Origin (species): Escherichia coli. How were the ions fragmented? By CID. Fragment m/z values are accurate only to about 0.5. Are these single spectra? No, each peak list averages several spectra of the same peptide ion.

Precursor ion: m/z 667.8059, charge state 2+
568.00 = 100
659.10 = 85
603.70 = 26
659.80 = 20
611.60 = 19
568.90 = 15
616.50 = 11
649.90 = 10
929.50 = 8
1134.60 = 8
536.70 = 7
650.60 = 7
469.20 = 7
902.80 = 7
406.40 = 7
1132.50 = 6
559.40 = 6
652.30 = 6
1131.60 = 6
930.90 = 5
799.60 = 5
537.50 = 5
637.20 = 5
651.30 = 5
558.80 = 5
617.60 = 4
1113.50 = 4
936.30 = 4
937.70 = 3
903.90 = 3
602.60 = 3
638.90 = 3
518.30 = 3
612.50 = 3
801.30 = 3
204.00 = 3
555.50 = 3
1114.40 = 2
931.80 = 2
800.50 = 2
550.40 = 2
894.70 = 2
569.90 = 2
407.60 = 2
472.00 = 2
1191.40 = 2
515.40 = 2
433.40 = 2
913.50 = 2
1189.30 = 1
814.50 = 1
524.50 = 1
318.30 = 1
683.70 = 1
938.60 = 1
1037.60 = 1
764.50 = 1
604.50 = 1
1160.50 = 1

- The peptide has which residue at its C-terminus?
  K, lysine.

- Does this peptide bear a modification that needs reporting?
  The answer is no.

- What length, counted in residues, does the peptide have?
  Its length is 12 residues.

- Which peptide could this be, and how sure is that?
  1) ISPTHFMDSDGK (very strong, 99%)

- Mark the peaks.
  y4 (406.40) | b5-H2O (518.30) | y10(2+) (568.00) | y11(2+) (611.60) | y6 (652.30) | parent-H2O(2+) (659.10) | y7 (799.60) | y7 iso1 (800.50) | b7 (814.50) | b8 (929.50) | b10-H2O (1113.50) | b10-H2O iso1 (1114.40) | b10 (1131.60) | y10 (1134.60)

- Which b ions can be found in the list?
  b7, b8 and b10.

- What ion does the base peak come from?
  Peak at m/z 568.00, assigned y10(2+): the last 10 residues (PTHFMDSDGK), charge 2+.

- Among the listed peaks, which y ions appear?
  y4, y6, y7, y10 and y11.

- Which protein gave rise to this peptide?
  Periplasmic nitrate reductase, electron transfer subunit (napB, P0ABL3), residues 100 to 111.